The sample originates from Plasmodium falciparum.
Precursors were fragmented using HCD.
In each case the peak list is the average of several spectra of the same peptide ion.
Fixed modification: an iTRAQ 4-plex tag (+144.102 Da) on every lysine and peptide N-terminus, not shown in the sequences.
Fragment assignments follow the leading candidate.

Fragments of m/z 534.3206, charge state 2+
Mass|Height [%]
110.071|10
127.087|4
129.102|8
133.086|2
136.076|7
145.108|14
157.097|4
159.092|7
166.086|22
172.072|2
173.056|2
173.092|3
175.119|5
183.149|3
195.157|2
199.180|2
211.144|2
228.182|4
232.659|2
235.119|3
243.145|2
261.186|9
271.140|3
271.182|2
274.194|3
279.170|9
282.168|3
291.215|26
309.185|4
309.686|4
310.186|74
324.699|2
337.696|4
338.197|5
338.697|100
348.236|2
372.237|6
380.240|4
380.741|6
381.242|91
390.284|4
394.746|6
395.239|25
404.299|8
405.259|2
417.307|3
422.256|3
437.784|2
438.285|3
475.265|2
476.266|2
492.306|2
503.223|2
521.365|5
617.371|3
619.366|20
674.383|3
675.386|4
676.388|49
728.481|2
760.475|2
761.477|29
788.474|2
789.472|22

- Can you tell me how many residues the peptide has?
  Residue count: 7.

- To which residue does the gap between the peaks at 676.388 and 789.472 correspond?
  Difference 113.084, in line with leucine or isoleucine (L/I) (residue mass 113.084).

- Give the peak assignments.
  whole tag 145.108 | y1 166.086 | y2 279.170 | b4^2 338.697 | b5^2 395.239 | b1 417.307 | b3 619.366 | b4 676.388 | a5 761.477 | b5 789.472

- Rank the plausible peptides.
  - KSDGIIF | 0.98

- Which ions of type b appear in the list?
  b1, b3, b4 and b5.

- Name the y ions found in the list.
  y1 and y2.

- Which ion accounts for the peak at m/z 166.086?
  The peak at m/z 166.086 is y1: the last residue (F), charge 1+.